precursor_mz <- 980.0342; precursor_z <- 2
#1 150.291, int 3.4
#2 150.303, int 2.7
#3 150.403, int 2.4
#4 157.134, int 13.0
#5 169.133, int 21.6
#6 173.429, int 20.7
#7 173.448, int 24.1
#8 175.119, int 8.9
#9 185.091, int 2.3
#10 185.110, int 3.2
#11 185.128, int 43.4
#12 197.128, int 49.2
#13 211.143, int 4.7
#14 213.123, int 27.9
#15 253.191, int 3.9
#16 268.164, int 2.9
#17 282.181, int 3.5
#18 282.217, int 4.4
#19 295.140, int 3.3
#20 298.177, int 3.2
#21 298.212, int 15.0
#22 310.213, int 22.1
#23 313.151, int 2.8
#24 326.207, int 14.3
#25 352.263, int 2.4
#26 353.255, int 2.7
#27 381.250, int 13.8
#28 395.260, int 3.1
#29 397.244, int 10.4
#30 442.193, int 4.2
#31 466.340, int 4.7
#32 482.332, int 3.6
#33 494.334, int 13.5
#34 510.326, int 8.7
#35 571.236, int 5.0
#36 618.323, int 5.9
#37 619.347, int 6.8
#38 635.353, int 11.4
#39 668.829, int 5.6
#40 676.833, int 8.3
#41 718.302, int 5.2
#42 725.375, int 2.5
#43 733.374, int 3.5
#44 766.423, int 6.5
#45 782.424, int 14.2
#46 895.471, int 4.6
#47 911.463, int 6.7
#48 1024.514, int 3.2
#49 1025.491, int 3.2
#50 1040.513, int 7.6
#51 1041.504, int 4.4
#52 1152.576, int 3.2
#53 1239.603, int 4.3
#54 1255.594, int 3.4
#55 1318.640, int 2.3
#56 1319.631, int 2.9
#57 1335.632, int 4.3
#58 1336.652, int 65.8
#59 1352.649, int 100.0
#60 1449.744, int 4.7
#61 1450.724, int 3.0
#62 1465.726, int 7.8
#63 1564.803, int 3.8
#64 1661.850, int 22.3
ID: ALLPVIPSQEEFP(+15.99)YAIR [tentative, 45%]; alternatively ALLPVIP(+15.99)SQEEFPYAIR [doubtful, 10%]
Precursor neutral mass: 1958.054 Da
Explained peaks (best match): {"157.134": "a2+", "169.133": "PV-CO internal", "175.119": "y1+", "185.091": "PS internal", "185.128": "b2+", "197.128": "PV internal", "211.143": "LP internal", "295.140": "PSQ-H2O internal", "298.177": "IPS internal", "298.212": "b3+", "310.213": "LPV internal", "313.151": "PSQ internal", "395.260": "b4+", "397.244": "VIPS internal", "442.193": "PSQE internal", "466.340": "a5+", "494.334": "b5+", "571.236": "PSQEE internal", "618.323": "y5-NH3+", "635.353": "y5+", "676.833": "y11++", "718.302": "PSQEEF internal", "733.374": "y12++", "782.424": "y6+", "911.463": "y7+", "1040.513": "y8+", "1255.594": "y10+", "1335.632": "y11-NH3+", "1352.649": "y11+", "1465.726": "y12+", "1564.803": "y13+", "1661.850": "y14+"}

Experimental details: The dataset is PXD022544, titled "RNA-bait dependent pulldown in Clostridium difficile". Source organism: Clostridioides difficile 630. The sample: strain: 630; material: cell lysate; extract: RNA-bait pull-down eluate (streptavidin beads). enzyme=trypsin. Data were collected with HCD fragmentation on Orbitrap Fusion.